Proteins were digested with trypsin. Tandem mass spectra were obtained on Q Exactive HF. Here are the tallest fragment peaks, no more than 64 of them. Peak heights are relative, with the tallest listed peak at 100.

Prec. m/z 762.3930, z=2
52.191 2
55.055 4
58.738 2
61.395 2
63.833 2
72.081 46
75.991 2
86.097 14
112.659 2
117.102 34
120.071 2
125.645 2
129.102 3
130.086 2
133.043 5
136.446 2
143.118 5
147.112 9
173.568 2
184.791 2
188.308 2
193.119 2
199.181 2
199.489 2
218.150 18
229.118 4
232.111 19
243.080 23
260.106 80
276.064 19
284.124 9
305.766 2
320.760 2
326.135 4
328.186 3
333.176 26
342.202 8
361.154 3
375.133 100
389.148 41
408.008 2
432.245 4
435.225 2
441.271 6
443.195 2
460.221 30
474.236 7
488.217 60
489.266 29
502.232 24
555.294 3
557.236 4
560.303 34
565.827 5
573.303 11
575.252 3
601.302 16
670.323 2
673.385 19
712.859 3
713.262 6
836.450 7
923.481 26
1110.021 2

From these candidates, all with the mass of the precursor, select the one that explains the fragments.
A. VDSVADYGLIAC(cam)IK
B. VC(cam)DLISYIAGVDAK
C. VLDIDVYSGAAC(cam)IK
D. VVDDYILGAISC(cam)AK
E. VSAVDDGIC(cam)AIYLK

Answer: B

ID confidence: 99%
Peaks accounted for: 72.081 imm(V), 86.097 imm(L/I), 129.102 y1-H2O, 130.086 y1-NH3, 133.043 imm(C(cam)), 147.112 y1, 218.150 y2, 229.118 int. DL, 232.111 a2, 260.106 b2, 276.064 int. C(cam)D, 333.176 y3, 342.202 int. DLI, 375.133 b3, 389.148 int. C(cam)DL, 432.245 y4, 435.225 int. SYIA, 460.221 a4, 488.217 b4, 489.266 y5, 502.232 int. C(cam)DLI, 560.303 y6, 573.303 a5, 601.302 b5, 670.323 b6-H2O, 673.385 y7, 712.859 y13^2, 836.450 y8, 923.481 y9